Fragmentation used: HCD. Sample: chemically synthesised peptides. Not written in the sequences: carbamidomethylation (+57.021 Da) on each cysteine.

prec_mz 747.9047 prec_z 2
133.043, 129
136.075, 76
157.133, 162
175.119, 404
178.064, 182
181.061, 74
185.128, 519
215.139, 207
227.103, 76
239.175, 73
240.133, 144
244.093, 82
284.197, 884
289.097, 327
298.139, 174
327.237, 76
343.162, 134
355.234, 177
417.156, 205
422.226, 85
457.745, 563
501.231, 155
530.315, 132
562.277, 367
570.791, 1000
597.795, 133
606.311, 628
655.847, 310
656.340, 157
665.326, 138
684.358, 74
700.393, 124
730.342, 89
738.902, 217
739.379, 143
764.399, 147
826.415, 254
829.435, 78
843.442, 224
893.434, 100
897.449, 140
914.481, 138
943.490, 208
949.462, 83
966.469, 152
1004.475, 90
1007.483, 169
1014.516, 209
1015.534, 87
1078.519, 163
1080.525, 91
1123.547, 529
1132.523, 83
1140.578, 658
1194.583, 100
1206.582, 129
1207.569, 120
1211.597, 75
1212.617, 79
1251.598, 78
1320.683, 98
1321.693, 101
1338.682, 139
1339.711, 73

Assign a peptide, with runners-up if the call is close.
1. ALVAPEAPSEQARR [0.99]

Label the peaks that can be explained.
157.13 a2, 175.12 y1, 185.13 b2, 227.10 internal PE, 284.20 b3, 298.14 internal APE, 327.24 a4, 355.23 b4, 422.23 y7++, 457.75 y8++, 530.32 y4, 562.28 y10-NH3++, 570.79 y10++, 597.80 y11-NH3++, 606.31 y11++, 655.85 y12++, 738.90 precursor-H2O++, 826.42 y7-NH3, 843.44 y7, 897.45 y8-NH3, 914.48 y8, 1123.55 y10-NH3, 1140.58 y10, 1194.58 y11-NH3, 1320.68 b13, 1321.69 b13 iso1